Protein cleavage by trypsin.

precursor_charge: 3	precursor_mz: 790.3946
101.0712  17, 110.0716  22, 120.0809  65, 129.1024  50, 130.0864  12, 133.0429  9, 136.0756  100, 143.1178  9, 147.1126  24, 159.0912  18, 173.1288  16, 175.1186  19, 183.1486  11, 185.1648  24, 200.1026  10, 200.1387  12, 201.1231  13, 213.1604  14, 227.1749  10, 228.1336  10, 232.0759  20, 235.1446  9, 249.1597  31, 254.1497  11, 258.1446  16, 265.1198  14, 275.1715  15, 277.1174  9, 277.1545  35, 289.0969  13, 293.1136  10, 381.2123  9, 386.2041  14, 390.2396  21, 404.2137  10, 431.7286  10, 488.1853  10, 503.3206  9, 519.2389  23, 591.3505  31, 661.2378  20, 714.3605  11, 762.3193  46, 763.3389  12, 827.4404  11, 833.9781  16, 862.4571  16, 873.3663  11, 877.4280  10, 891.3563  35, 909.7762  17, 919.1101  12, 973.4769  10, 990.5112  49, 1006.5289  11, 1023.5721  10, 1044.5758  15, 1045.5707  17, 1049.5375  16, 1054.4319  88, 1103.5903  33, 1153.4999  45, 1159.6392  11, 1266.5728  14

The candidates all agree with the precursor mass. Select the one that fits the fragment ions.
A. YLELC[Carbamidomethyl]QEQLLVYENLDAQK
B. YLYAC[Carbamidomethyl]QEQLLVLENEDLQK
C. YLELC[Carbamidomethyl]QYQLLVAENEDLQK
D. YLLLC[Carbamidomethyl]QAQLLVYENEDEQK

Choice D (YLLLC[Carbamidomethyl]QAQLLVYENEDEQK).

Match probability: 0.99
Fragment matches: 136.0756: imm Y | 1054.4319: y8 | 129.1024: y1-H2O | 990.5112: b8 | 762.3193: y6 | 1153.4999: y9 | 891.3563: y7 | 277.1545: b2 | 1103.5903: b9 | 249.1597: a2 | 147.1126: y1 | 185.1648: int. LV-CO | 519.2389: y4 | 390.2396: b3 | 101.0712: imm Q | 862.4571: b7 | 258.1446: y2-NH3 | 275.1715: y2 | 1266.5728: y10 | 265.1198: int. YE-CO | 213.1604: int. LV | 386.2041: y3-H2O | 289.0969: int. C[Carbamidomethyl]Q | 130.0864: y1-NH3 | 873.3663: y7-H2O | 293.1136: int. YE | 227.1749: int. LL | 973.4769: b8-NH3 | 404.2137: y3 | 200.1026: int. QA | 503.3206: b4 | 133.0429: imm C(cam)